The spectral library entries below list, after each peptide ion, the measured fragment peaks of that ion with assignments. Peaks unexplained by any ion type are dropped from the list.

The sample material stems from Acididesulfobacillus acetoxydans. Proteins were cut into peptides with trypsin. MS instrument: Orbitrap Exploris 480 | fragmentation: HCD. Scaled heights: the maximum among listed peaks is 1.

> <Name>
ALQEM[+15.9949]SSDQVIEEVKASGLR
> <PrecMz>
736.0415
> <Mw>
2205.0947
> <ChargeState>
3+
1101.632, 0.71 <y10>
1002.993, 0.24 <y18-NH3^2>
988.548, 0.72 <y9>
947.469, 0.51 <y17^2>
938.466, 0.22 <y17-H2O^2>
883.447, 0.53 <y16^2 M+1>
882.948, 0.44 <y16^2>
859.503, 0.30 <y8>
809.430, 0.84 <y15^2>
765.916, 0.49 <y14^2>
722.396, 0.35 <y13^2>
551.320, 0.27 <y10^2>
503.297, 0.48 <y5>
432.259, 0.23 <y4>
313.189, 0.26 <b3>
258.109, 0.23 <internal QE>
185.130, 0.41 <b2>
175.119, 0.21 <y1>
157.134, 1.00 <a2>
101.072, 0.97 <imm Q>
Probability: 99%

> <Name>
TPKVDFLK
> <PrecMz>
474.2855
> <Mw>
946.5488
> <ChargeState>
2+
846.508, 0.06 <y7>
801.453, 0.09 <b7>
749.460, 0.21 <y6>
688.370, 0.15 <b6>
621.363, 0.17 <y5>
603.359, 0.05 <y5-H2O>
541.304, 0.05 <b5>
522.295, 0.04 <y4>
465.279, 0.05 <parent-H2O^2>
423.760, 0.41 <y7^2>
407.266, 0.07 <y3>
375.234, 0.09 <y6^2>
260.199, 0.04 <y2>
199.108, 0.05 <b2>
171.114, 0.11 <a2>
147.114, 0.25 <y1>
130.087, 0.12 <y1-NH3>
129.103, 1.00 <y1-H2O>
120.082, 0.04 <imm F>
Probability: 99%

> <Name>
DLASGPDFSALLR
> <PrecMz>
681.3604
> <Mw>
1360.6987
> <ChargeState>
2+
1133.597, 0.34 <y11>
1062.566, 1.00 <y10>
975.540, 0.80 <y9>
918.516, 0.69 <y8>
706.425, 0.38 <y6>
559.361, 0.35 <y5>
459.760, 0.45 <y8^2>
300.158, 0.21 <b3>
229.119, 0.85 <b2>
201.124, 0.81 <a2>
175.120, 0.32 <y1>
120.082, 0.29 <imm F>
Probability: 99%

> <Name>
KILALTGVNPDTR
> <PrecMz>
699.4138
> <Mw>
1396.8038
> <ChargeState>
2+
1269.727, 0.15 <y12>
1156.639, 0.94 <y11>
1123.659, 0.17 <b11 M+1>
1122.663, 0.13 <b11>
1043.555, 0.52 <y10>
972.517, 0.51 <y9>
859.430, 1.00 <y8>
758.382, 0.48 <y7>
684.339, 0.14 <y6-NH3>
602.295, 0.18 <y5>
539.396, 0.18 <b5>
511.399, 0.11 <a5>
488.249, 0.10 <y4>
426.310, 0.14 <b4>
355.273, 0.14 <b3>
276.168, 0.85 <y2>
242.188, 0.11 <b2>
175.120, 0.34 <y1>
101.108, 0.14 <a1>
Probability: 99%